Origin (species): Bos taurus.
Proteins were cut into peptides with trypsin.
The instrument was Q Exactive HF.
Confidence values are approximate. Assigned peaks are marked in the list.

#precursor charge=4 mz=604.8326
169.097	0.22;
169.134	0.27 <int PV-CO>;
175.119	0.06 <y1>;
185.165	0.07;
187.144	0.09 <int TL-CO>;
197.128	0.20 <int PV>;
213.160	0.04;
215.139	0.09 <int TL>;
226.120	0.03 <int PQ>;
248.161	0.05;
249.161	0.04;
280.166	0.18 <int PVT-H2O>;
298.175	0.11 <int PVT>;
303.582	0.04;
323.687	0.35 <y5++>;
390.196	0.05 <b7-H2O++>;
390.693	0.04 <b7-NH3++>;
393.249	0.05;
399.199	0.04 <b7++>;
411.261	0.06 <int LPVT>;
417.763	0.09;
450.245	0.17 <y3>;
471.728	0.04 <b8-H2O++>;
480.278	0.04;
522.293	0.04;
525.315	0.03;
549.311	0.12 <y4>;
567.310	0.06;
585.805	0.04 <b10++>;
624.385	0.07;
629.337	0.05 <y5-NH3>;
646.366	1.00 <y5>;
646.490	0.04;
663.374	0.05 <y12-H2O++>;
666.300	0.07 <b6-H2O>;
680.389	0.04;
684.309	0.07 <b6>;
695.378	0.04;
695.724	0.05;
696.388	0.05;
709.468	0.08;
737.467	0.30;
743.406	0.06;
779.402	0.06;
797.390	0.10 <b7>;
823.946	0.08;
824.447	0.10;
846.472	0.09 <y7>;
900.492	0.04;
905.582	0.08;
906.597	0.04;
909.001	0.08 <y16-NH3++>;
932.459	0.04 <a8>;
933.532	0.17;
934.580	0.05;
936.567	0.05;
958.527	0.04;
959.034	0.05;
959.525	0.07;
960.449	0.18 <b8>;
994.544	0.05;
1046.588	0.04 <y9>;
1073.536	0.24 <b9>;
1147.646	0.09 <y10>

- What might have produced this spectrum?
  * YHGPQTLYLPVTLSSIPVFQR | 99%